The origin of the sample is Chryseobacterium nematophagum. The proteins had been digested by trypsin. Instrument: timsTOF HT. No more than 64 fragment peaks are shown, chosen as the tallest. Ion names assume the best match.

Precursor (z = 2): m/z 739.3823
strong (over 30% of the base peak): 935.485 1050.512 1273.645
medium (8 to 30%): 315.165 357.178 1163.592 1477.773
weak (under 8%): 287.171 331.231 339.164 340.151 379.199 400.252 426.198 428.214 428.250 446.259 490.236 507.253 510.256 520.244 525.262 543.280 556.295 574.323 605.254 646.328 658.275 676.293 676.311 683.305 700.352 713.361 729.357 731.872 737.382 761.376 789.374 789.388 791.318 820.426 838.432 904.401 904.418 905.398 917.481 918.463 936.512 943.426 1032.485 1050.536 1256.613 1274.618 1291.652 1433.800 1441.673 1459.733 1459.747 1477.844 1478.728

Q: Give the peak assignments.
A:
y_3 331.231
y_4 446.259
y_5 574.323
y_6 737.382
y_7 838.432
y_8 935.485
y_9 1050.512
y_10 1163.592
y_11 1291.652
y_11 2+ 646.328
b_3 315.165
b_4 428.250
b_5 543.280
b_9 1032.485
y_7-H2O 820.426
y_8-H2O 917.481
y_8-NH3 918.463
y_11-H2O 1273.645
y_11-NH3 1274.618
b_5-H2O 525.262
a_3 287.171
a_4 400.252
int. QLD 357.178
int. QDAI 428.214
int. PTYQD 605.254
int. PTYQDA 676.293

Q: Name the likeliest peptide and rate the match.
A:
- SVQLDPTYQDAIK | 0.99

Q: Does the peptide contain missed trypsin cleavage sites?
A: Zero.

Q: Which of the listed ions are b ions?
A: b3, b4, b5 and b9.

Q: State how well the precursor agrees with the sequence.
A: The theoretical m/z is 739.3803, which gives an error of +2.7 ppm.